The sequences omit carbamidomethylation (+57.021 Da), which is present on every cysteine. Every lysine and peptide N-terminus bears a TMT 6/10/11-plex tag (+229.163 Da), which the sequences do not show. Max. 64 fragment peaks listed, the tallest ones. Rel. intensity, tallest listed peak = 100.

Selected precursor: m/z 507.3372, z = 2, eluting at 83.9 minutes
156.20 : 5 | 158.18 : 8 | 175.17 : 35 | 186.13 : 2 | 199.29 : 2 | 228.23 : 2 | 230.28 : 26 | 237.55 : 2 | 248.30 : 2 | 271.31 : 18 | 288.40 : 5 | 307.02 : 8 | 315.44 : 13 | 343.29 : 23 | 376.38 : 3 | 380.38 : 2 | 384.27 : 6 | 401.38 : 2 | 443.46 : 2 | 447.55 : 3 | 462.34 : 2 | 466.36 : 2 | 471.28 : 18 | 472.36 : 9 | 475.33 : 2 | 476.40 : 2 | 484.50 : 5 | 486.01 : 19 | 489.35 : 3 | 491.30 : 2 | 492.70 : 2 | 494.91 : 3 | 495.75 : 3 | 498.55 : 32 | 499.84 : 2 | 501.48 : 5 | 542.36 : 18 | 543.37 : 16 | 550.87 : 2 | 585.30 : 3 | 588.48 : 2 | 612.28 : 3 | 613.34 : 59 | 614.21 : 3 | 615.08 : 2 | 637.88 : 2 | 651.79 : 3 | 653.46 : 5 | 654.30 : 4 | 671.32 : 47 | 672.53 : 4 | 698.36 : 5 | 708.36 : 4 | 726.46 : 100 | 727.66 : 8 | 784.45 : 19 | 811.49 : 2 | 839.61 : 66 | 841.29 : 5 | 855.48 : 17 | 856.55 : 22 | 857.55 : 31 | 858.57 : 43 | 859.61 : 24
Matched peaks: 175.17 is y1, 401.38 is y3, 472.36 is y4, 543.37 is y5, 671.32 is y6, 343.29 is b1, 471.28 is b2, 542.36 is b3, 613.34 is b4, 726.46 is b5, 839.61 is b6, 158.18 is y1-NH3, 384.27 is y3-NH3, 653.46 is y6-H2O, 443.46 is a2, 498.55 is precursor-H2O 2+, 614.21 is b4 iso1, 727.66 is b5 iso1
Best match: LQAAILR - firm
Error: +0.2 ppm; Share of listed intensity explained: 57%; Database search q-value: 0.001; Taxon: Paratrimastix pyriformis; Observed mass: 1012.660 Da

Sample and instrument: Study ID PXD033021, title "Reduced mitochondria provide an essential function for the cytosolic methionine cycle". Sample: Paratrimastix pyriformis. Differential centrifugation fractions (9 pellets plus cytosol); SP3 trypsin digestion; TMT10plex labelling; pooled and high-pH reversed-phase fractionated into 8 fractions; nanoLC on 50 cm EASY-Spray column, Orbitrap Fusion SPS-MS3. Experimental condition: material: cells; tmt channels: differential centrifugation subcellular fractions (LOPIT). Peptides were produced with trypsin as the protease. Fragmentation: CID; instrument: Orbitrap Fusion. Expect fragment mass errors of up to 0.5 m/z.